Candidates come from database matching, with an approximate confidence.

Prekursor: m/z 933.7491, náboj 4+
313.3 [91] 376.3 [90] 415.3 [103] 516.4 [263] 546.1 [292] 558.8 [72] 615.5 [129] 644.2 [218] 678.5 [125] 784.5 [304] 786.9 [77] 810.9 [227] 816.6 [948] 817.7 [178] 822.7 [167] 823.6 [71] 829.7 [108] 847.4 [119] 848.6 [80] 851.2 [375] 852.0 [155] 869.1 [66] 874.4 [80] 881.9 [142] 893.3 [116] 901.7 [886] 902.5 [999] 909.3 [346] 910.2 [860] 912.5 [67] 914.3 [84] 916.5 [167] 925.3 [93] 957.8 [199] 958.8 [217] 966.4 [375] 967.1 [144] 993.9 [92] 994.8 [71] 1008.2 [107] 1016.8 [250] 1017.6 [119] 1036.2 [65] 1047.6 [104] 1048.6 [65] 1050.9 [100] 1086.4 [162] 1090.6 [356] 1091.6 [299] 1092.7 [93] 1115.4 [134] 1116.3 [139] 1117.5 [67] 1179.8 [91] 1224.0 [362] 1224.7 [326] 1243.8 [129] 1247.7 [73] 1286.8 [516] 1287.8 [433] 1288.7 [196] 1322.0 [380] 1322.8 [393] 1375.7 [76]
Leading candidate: [TMT6plex]-STGDWAEASLQQENAITGK[TMT6plex]PVPDSLNSTK[TMT6plex]
How sure: 99%
Modified residues: a TMT 6/10/11-plex tag on the N-terminus, a TMT 6/10/11-plex tag on K19 and a TMT 6/10/11-plex tag on K29
Backbone bonds with an ion: 15 of 28
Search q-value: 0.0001
From protein: Reticulon-3 (RTN3, O95197)
Protein positions: 401-429
Measured neutral mass: 3730.967 Da
Order not shown by the fragments: S1-A6, E7-A8, S9-L10, P20-V21, P22-L25, N26-T28
Fragment annotation:
ion	m/z
y1	376.3
y8++	546.1
y10++	644.2
y4	678.5
y18+++	786.9
y11++	822.7
b6	847.4
y12++	851.2
b14++	874.4
y13++	901.7
b15++	909.3
b16++	966.4
y15++	993.9
b17++	1016.8
b18-H2O++	1036.2
b8	1047.6
b8 isotope	1048.6
y16++	1050.9
y8	1090.6
y8 isotope	1091.6
y17++	1115.4
b19++	1224.0
b10	1247.7
y10	1286.8
y10 isotope	1287.8
b21++	1322.0
b11	1375.7

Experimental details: The origin of the sample is Homo sapiens. Experimental condition: run type: fraction series; strain: Jurkat; material: cells; health: T-cell acute lymphoblastic leukemia cell line; time: 4 hours; tmt channels: vehicle (DMSO) x3, ALV1 1 µM, ALV2 1 µM; fraction: 8. Proteins were subjected to digestion with trypsin. Spectra were recorded on Orbitrap Fusion Lumos using CID fragmentation. Expect fragment mass errors of up to 0.5 m/z.